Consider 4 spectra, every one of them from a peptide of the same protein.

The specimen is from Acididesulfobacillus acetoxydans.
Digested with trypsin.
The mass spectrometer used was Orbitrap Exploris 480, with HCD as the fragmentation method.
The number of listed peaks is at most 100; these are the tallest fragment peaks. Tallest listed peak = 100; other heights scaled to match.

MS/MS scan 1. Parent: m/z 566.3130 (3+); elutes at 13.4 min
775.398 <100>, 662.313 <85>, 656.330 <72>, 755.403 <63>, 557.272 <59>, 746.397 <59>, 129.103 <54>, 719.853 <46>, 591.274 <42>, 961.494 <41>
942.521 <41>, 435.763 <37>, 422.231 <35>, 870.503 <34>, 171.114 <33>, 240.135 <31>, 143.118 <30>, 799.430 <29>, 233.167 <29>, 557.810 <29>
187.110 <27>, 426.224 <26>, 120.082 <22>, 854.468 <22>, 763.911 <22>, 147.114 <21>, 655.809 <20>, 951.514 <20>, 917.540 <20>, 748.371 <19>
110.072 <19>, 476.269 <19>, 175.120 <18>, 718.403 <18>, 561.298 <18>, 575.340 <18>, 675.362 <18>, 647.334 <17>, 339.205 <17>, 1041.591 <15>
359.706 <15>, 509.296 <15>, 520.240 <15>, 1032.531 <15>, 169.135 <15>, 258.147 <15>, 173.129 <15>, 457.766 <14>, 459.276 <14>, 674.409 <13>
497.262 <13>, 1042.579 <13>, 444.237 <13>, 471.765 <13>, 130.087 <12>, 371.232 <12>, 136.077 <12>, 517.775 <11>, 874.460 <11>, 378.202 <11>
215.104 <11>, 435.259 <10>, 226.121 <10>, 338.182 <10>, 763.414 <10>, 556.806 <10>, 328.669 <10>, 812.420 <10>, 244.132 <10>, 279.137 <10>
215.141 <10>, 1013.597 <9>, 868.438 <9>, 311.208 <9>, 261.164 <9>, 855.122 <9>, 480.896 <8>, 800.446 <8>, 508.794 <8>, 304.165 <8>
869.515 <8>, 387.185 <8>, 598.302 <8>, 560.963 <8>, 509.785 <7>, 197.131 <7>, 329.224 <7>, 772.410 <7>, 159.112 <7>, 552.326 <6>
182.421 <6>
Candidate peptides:
1) VAGRYQAPVVVMHNR: 99%
Peak labels:
- 110.07: immonium H
- 136.08: immonium Y
- 143.12: a2
- 171.11: b2
- 175.12: y1
- 279.14: y4++
- 328.67: y5++
- 338.18: b6++
- 378.20: y6++
- 422.23: b8++
- 426.22: y3
- 471.77: b9++
- 476.27: y8++
- 557.27: y4
- 656.33: y5
- 675.36: b6
- 718.40: a7
- 746.40: b7
- 755.40: y6
- 763.91: y13++
- 799.43: y14++
- 854.47: y7
- 942.52: b9
- 951.51: y8
- 1013.60: a10
- 1041.59: b10
Probable co-eluting peptide: VASVIAASEER, 2+, precursor 566.31. Ions: b3 258.15, y2 304.17, y4 520.24, y5 591.27, y6 662.31, y7 775.40

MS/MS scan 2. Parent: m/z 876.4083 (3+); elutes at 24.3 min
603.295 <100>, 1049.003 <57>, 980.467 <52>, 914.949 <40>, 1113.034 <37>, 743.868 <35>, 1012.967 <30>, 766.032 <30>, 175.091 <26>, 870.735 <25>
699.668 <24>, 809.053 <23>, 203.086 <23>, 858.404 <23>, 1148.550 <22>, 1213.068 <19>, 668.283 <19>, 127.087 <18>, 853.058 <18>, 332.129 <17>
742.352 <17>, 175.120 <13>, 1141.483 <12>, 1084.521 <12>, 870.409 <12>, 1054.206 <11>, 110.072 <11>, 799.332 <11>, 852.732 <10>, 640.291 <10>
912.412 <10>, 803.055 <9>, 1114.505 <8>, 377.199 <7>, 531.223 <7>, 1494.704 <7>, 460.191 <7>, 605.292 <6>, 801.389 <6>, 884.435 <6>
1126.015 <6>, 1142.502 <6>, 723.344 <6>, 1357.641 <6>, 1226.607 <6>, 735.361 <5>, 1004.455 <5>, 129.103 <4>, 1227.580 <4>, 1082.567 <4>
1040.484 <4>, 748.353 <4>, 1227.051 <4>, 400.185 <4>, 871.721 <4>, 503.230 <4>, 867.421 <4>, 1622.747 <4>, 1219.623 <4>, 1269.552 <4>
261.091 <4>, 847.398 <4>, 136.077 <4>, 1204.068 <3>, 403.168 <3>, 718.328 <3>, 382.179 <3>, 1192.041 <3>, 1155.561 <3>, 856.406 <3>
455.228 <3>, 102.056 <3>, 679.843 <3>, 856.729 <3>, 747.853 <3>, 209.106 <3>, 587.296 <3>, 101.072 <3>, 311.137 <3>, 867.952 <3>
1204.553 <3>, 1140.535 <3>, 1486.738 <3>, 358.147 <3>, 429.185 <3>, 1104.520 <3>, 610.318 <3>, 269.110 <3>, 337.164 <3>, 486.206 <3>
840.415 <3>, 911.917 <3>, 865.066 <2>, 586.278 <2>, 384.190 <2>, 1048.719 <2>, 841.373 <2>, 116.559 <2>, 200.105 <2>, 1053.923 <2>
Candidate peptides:
1) AMEAGAHMINDQWGLQRDPEMAR: 99%
Peak labels:
- 101.07: immonium Q
- 102.06: immonium E
- 110.07: immonium H
- 175.09: a2
- 175.12: y1
- 200.11: int AGA
- 203.09: b2
- 209.11: int AH
- 261.09: int ME
- 269.11: int HM
- 332.13: b3
- 337.16: int AGAH
- 358.15: int PEM
- 377.20: y3
- 403.17: b4
- 429.19: int PEMA
- 460.19: b5
- 503.23: a6
- 531.22: b6
- 586.28: y5-NH3
- 603.30: y5
- 640.29: a7
- 668.28: b7
- 679.84: y11++
- 718.33: y6
- 735.36: y12-NH3++
- 743.87: y12++
- 766.03: y20+++
- 799.33: b8
- 801.39: y13++
- 809.05: y21+++
- 852.73: y22+++
- 856.41: y7-H2O
- 858.40: y14++
- 870.41: precursor-H2O+++
- 870.74: precursor-NH3+++
- 912.41: b9
- 914.95: y15++
- 980.47: y16++
- 1004.46: b18-NH3++
- 1012.97: b18++
- 1040.48: y17-NH3++
- 1049.00: y17++
- 1084.52: y18++
- 1104.52: y19-NH3++
- 1113.03: y19++
- 1126.02: b20++
- 1141.48: b11
- 1148.55: y20++
- 1155.56: y10-NH3
- 1204.07: y21-H2O++
- 1204.55: y21-NH3++
- 1213.07: y21++
- 1227.05: b22++
- 1269.55: b12
- 1486.74: y12

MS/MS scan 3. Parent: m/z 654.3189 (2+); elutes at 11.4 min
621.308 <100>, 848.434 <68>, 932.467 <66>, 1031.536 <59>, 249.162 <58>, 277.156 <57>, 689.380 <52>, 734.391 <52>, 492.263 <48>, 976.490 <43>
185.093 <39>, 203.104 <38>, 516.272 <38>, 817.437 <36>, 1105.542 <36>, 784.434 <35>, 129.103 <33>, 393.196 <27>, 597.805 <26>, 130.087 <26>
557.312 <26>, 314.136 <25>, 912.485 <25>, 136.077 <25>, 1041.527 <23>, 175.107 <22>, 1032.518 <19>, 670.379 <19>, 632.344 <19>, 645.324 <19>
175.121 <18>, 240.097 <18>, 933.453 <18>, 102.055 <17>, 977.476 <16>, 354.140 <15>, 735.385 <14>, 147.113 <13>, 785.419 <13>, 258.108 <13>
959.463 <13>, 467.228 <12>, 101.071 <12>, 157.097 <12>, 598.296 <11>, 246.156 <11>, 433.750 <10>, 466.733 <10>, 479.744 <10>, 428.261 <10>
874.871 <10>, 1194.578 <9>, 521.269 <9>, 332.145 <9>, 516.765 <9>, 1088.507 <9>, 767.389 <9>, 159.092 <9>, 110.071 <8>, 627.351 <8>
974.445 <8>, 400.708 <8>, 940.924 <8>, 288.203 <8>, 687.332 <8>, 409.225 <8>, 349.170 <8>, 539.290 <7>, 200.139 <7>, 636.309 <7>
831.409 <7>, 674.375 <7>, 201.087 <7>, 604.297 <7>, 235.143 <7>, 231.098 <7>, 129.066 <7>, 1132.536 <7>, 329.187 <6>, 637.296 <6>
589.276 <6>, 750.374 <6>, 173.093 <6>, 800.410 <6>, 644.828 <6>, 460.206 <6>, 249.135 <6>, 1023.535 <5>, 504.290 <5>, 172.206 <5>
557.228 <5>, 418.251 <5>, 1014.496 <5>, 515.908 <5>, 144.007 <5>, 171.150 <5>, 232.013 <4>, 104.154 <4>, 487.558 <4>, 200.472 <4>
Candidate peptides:
1) TTEQNLEVM(+15.99)AR: 99%
Peak labels:
- 101.07: immonium Q
- 102.06: immonium E
- 175.11: a2
- 175.12: y1
- 185.09: b2-H2O
- 203.10: b2
- 246.16: y2
- 314.14: b3-H2O
- 332.15: b3
- 393.20: y3
- 428.26: y4-CH4SO
- 460.21: b4
- 479.74: y8-H2O++
- 492.26: y4
- 557.23: b5-NH3
- 621.31: y5
- 645.32: precursor-H2O++
- 687.33: b6
- 734.39: y6
- 784.43: y7-CH4SO
- 831.41: y7-NH3
- 848.43: y7
- 959.46: y8-NH3
- 976.49: y8
- 1088.51: y9-NH3
- 1105.54: y9
Probable co-eluting peptide: IYVDQGPTMKR, 2+, precursor 654.35. Ions: b2 277.16, y6 689.38, y7 817.44, y8 932.47, y9 1031.54

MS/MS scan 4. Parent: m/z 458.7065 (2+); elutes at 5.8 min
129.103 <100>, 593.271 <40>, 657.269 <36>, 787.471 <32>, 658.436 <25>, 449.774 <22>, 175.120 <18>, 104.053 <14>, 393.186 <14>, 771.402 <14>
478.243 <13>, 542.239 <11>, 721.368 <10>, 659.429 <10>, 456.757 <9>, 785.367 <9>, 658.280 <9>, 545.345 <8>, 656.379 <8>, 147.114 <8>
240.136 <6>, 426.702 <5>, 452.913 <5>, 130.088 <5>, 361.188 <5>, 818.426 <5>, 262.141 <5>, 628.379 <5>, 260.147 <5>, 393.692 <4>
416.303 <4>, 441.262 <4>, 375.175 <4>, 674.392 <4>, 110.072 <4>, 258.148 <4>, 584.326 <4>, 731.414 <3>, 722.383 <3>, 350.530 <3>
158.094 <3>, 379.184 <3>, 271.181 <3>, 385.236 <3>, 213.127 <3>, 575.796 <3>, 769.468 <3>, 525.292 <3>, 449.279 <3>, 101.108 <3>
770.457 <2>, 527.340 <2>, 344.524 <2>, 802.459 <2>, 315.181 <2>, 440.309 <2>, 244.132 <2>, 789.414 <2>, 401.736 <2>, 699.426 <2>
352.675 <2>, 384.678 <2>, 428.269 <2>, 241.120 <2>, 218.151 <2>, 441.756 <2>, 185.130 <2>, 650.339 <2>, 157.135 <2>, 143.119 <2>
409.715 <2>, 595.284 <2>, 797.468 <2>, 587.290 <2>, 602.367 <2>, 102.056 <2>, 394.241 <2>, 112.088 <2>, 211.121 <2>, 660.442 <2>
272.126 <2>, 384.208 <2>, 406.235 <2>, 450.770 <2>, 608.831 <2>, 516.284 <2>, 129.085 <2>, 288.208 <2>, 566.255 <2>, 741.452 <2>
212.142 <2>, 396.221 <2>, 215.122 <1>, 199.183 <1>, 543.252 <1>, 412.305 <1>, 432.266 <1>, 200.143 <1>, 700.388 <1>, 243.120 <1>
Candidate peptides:
1) MKDYGM(+15.99)R: 95%
Peak labels:
- 101.11: immonium K
- 104.05: immonium M
- 112.09: immonium R-NH3
- 158.09: y1-NH3
- 175.12: y1
- 243.12: b2-NH3
- 260.15: b2
- 315.18: y3-CH4SO
- 361.19: y6-CH4SO++
- 375.18: b3
- 379.18: y3
- 384.68: y6-NH3++
- 393.19: y6++
- 478.24: y4-CH4SO
- 542.24: y4
- 593.27: y5-CH4SO
- 657.27: y5
- 721.37: y6-CH4SO
- 785.37: y6

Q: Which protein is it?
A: Dihydropteroate synthase (DEACI_0549, A0A8S0Y1S9).

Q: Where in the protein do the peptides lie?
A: MKDYGMR (1-7), AMEAGAHMINDQWGLQRDPEMAR (232-254), VAGRYQAPVVVMHNR (255-269), TTEQNLEVMAR (313-323).

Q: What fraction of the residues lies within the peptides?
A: 14% of the protein: 56 of 404 residues.